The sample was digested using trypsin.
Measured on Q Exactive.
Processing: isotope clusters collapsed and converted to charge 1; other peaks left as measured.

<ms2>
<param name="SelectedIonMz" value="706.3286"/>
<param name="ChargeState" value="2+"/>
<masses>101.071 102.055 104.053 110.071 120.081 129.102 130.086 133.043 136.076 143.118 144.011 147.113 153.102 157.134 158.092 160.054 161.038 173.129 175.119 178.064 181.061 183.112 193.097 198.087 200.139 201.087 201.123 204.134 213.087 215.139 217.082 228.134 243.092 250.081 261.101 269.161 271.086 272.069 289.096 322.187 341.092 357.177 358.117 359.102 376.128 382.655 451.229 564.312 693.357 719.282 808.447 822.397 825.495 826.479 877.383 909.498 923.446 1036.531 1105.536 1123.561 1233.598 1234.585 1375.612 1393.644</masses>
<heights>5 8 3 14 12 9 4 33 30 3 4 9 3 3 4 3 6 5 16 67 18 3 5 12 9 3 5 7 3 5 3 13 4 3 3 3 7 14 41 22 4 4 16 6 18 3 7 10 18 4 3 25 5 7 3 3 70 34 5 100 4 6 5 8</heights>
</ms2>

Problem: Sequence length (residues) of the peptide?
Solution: Peptide length = 11 residues.

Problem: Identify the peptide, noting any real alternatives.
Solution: C[+57.0215]QSLTEELEFR - 0.99

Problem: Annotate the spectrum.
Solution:
1123.561 y9
923.446 y7
289.096 b2
1036.531 y8
133.043 a1
822.397 y6
322.187 y2
376.128 b3
693.357 y5
358.117 b3-H2O
175.119 y1
272.069 b2-NH3
120.081 F immonium
564.312 y4
102.055 E immonium
451.229 y3
271.086 b2-H2O
1234.585 y10-NH3
359.102 b3-NH3
101.071 Q immonium
173.129 SL-CO internal
201.123 SL internal
215.139 LT internal
158.092 y1-NH3
1233.598 y10-H2O
183.112 SL-H2O internal
261.101 a2

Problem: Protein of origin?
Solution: Lamin-B2 (lmnb2, B3DFN3), residues 192 to 202.

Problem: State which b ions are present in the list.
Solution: b2 and b3.

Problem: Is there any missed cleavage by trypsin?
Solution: Zero missed sites.

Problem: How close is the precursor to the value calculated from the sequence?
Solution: m/z (calc) = 706.3297; error = -1.6 ppm.